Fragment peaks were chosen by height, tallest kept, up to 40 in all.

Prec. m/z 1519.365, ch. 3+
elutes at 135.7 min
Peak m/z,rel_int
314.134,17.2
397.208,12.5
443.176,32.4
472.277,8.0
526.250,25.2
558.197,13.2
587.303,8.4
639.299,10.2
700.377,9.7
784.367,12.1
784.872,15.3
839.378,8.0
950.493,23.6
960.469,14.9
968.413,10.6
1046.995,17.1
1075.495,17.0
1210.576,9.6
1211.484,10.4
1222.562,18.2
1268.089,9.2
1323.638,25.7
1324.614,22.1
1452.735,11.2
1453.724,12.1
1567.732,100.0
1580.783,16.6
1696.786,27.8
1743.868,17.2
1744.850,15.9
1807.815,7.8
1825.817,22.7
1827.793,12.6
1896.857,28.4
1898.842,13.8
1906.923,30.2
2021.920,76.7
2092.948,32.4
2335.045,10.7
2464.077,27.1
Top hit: ITVEDALAHPYLEQYYDPTDEPVAEEPFTFDMELDDLPK (prob. 99%)
Modified residues: none
Explained intensity: 86%
Backbone bonds with an ion: 19 of 38
Residues the ladder does not order: I1-H9, P10-E13, P18-D20, P22-V23, P27-F28, M32-E33, D36-K39
Explained peaks:
y4	472.277
y5	587.303
y6	700.377
y8	960.469
y9	1075.495
y10	1222.562
y11	1323.638
y13	1567.732
y13^2+	784.367
y14	1696.786
y15	1825.817
y16	1896.857
y18	2092.948
y18^2+	1046.995
y22^2+	1268.089
b9	950.493
b13	1452.735
b14	1580.783
b15	1743.868
b16	1906.923
b17	2021.920
b20	2335.045
b21	2464.077
y15-18	1807.815
y32-18^2+	1898.842
internal DPT	314.134
internal EPVA	397.208
internal PTDE	443.176
internal PVAEE	526.250
internal PTDEPV	639.299
y13^2+ isotope	784.872

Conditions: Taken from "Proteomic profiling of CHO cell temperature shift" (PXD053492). Derived from Cricetulus griseus. The sample: strain: CHO-K1 (monoclonal antibody producing); material: cells; medium: SFM-II; treatment: 37 °C (no shift). Enzymatic digestion was performed using trypsin. Measured on Orbitrap Eclipse (HCD).